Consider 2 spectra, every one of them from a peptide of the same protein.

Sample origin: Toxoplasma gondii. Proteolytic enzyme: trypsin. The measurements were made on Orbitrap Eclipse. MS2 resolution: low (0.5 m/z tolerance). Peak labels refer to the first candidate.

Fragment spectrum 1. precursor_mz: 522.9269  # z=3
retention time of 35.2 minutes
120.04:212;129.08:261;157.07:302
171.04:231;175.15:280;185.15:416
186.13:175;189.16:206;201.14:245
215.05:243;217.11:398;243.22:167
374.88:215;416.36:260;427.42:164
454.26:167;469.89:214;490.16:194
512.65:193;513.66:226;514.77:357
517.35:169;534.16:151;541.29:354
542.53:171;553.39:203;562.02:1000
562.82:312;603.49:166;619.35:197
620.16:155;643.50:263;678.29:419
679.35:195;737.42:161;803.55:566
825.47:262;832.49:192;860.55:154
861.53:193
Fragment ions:
175.15	y1 +R
454.26	y4 +HAA
541.29	y5 +S
678.29	y6 +H
825.47	y7 +F
469.89	y8++ +L
562.02	y10++ +PS
619.35	y11++ +D
217.11	b2 +TD
157.07	y1-H2O
189.16	a2
513.66	b9++ or y9++
120.04	imm F
679.35	y6 M+1
Leading candidate: TDLDPSLFHSHAAR
Certainty: confident

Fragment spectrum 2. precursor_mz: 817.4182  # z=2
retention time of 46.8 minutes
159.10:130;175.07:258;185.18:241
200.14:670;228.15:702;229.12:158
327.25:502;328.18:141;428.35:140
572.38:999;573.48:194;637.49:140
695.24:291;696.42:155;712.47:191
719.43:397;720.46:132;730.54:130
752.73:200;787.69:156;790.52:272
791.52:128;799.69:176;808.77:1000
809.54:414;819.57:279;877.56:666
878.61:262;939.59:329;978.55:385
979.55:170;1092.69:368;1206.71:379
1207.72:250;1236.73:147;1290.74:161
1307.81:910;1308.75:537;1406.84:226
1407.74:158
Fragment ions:
175.07	y1 +R
572.38	y6
719.43	y7 +F
790.52	y8 +A
877.56	y9 +S
978.55	y10 +T
1092.69	y11 +N
1206.71	y12 +N
1307.81	y13 +T
1406.84	y14 +V
228.15	b2 +NL
327.25	b3 +V
428.35	b4 +T
1290.74	y13-NH3
200.14	a2
808.77	precursor-H2O++
573.48	y6 M+1
720.46	y7 M+1
791.52	y8 M+1
878.61	y9 M+1
979.55	y10 M+1
1207.72	y12 M+1
1308.75	y13 M+1
1407.74	y14 M+1
Leading candidate: NLVTNNTSAFPASAAR
Certainty: confident

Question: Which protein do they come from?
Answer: Clu domain-containing protein (TGME49_240380, S8F7I2).